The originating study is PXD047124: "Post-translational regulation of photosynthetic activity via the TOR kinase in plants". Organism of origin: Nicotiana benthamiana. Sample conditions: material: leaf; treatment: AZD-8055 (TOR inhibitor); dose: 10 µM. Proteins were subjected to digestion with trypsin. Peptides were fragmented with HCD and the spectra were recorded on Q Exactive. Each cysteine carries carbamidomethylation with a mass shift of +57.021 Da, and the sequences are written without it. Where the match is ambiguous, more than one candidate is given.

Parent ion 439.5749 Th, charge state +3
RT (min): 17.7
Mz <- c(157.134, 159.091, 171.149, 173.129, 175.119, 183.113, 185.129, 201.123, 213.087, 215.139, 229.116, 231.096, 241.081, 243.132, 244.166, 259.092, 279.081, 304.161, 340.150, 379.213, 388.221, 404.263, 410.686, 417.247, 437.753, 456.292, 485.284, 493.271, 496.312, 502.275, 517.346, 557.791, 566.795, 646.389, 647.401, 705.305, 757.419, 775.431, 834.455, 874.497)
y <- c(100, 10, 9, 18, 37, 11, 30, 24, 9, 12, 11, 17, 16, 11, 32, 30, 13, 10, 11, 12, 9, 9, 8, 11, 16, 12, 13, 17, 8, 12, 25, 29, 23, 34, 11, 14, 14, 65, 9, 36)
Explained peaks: a2 (157.134), y6 (775.431), y7 (874.497), y5 (646.389), b2 (185.129), EE internal (259.092), y9-18^2+ (557.791), y4 (517.346), y9^2+ (566.795), EE-28 internal (231.096), y8-18^2+ (493.271), EE-18 internal (241.081), y7^2+ (437.753), y6-18 (757.419), y6-18^2+ (379.213), LE-28 internal (215.139), y8^2+ (502.275), LE internal (243.132), y3 (404.263), y6^2+ (388.221)
Proposed peptide: ALEEVEELRTK (near certain, 99%)
Molecular formula: C56H97N15O21; Theoretical neutral mass: 1315.6983 Da; Mass error: +3.4 ppm; Measured neutral mass: 1315.703 Da; Order not shown by the fragments: A1-L2, R9-K11